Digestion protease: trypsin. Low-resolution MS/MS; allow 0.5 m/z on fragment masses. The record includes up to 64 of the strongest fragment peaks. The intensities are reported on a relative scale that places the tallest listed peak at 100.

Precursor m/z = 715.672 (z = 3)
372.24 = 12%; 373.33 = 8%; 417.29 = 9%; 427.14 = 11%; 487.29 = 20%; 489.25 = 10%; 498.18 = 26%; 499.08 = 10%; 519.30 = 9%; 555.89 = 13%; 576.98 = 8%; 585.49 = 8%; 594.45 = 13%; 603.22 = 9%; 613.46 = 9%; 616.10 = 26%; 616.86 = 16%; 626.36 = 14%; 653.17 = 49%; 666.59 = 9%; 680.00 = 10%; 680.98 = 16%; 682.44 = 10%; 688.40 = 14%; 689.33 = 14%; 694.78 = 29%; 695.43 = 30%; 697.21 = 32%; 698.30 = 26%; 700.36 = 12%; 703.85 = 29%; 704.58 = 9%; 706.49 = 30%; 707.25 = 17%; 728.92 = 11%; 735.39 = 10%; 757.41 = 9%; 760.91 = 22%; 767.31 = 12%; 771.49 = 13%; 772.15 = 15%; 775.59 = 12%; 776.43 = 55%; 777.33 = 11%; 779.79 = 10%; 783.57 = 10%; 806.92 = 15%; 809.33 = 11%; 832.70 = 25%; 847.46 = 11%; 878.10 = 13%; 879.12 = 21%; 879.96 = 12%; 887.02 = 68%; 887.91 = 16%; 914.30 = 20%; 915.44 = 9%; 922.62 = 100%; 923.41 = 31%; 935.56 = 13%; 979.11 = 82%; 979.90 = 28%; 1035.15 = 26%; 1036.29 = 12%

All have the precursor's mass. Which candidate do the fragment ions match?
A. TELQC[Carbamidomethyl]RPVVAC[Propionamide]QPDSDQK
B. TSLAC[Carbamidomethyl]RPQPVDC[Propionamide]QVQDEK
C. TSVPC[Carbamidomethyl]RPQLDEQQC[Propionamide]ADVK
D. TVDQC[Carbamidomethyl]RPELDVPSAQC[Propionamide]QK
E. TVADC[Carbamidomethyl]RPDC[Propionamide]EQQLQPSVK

(B)

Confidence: good, 85%
Peak identities: y4 (519.30) | y12^2 (728.92) | y13^2 (806.92) | y14^2 (887.02) | y15^2 (922.62) | y16^2 (979.11) | y16^3 (653.17) | b8 (914.30) | b10^2 (555.89) | b11^2 (613.46) | b12^2 (700.36) | b16^2 (935.56) | b15^2 or y14-H2O^2 (878.10) | b8 M+1 (915.44)